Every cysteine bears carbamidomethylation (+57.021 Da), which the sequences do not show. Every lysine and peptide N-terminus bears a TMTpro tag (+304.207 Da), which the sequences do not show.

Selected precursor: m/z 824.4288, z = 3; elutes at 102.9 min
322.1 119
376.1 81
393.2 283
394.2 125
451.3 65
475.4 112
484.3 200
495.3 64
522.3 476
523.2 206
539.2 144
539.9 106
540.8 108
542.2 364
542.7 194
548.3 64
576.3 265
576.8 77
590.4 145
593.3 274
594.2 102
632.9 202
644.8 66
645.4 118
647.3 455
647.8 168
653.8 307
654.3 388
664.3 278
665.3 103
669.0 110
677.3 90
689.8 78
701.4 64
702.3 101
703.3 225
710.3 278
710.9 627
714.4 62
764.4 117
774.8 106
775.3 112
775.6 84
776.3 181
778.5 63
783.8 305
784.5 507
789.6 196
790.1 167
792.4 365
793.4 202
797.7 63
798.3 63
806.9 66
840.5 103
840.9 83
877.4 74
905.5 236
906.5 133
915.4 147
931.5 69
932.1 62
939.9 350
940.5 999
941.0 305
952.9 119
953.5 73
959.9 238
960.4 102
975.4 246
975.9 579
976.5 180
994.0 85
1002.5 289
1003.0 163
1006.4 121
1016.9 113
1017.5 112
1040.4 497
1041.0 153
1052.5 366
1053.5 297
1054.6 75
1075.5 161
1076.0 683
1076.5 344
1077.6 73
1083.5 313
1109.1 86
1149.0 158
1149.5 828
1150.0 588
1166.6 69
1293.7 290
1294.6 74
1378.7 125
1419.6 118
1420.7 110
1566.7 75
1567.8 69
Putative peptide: ATIGETEANDIFLQAAEAFR
Probability: 99%
Modifications: only the fixed ones | Calculated mass: 2470.2665 Da | Error: -0.8 ppm | Intensity explained: 47% | Precursor neutral mass: 2470.265 Da
Peaks accounted for:
y2	322.1
y3	393.2
y4	522.3
y5	593.3
y6	664.3
y7	792.4
y8	905.5
y9	1052.5
b3	590.4
b5	776.3
b6	877.4
b7	1006.4
b8	1077.6
b10²⁺	653.8
b11	1419.6
b11²⁺	710.3
b12	1566.7
b12²⁺	783.8
b13²⁺	840.5
b15²⁺	940.5
b16²⁺	975.9
b17²⁺	1040.4
b18²⁺	1076.0
b19²⁺	1149.5
b10-H2O²⁺	644.8
b11-H2O²⁺	701.4
b1 or y3-NH3	376.1
b4 or y6-NH3	647.3
y4 M+1	523.2
y5 M+1	594.2
y6 M+1	665.3
y7 M+1	793.4
y8 M+1	906.5
y9 M+1	1053.5
b11 M+1	1420.7
b12 M+1	1567.8

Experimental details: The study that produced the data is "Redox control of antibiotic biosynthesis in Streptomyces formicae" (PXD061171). The analysed material came from Streptomyces formicae. The sample: material: whole-cell biomass; medium: SFM agar; time: 5 days growth. Proteins were cut into peptides with trypsin. Instrument: Orbitrap Eclipse, CID. Fragment tolerance: 0.5 m/z.